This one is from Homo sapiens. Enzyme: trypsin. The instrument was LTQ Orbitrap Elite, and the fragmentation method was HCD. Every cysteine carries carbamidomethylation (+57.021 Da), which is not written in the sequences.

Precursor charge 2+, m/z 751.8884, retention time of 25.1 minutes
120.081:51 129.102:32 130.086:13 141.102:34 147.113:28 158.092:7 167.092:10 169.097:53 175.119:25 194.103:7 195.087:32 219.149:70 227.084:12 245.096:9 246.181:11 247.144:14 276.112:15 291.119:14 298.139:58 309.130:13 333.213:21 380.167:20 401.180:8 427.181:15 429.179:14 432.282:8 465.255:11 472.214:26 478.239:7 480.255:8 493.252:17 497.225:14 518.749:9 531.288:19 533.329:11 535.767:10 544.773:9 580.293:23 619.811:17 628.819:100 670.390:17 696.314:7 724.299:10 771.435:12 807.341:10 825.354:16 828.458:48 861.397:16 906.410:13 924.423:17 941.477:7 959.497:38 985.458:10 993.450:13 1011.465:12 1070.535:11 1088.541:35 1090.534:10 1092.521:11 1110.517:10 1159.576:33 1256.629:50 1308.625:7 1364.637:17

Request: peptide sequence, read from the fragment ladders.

Converting the precursor at m/z 751.8884 (2+) to neutral mass gives 1501.762 Da.

Reading the y ions from the C-terminus, with water plus a proton (19.018) as the start:
y1 147.113: +128.095 = K
y2 246.181: +99.068 = V
y3 333.213: +87.032 = S
y4 432.282: +99.069 = V
y5 533.329: +101.047 = T
y6 670.390: +137.061 = H
y7 771.435: +101.045 = T
y8 828.458: +57.023 = G
y9 959.497: +131.039 = M
y10 1088.541: +129.044 = E
y11 1159.576: +71.035 = A
y12 1256.629: +97.053 = P
Gap from the last y ion to MH+: 246.14 = a gap that could be F + V

Together the steps give {246.14}PAEMGTHTVSVK, with each open stretch written as its mass.

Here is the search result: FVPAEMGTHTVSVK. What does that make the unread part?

246.14: FV, 246.137 by calculation
Whole peptide: calculated 1501.760 Da, measured 1501.762.

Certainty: 0.99
Assignments:
ion	m/z
y1	147.113
y2	246.181
y3	333.213
y4	432.282
y5	533.329
y6	670.390
y7	771.435
y8	828.458
y9	959.497
y9^2	480.255
y10	1088.541
y10^2	544.773
y11	1159.576
y11^2	580.293
y12	1256.629
y12^2	628.819
b2	247.144
y1-18	129.102
y1-17	130.086
y10-18	1070.535
y10-18^2	535.767
y12-18^2	619.811
a2	219.149
PA-28 internal	141.102
PA internal	169.097
PAE internal	298.139
PAEM internal	429.179
Imm-F	120.081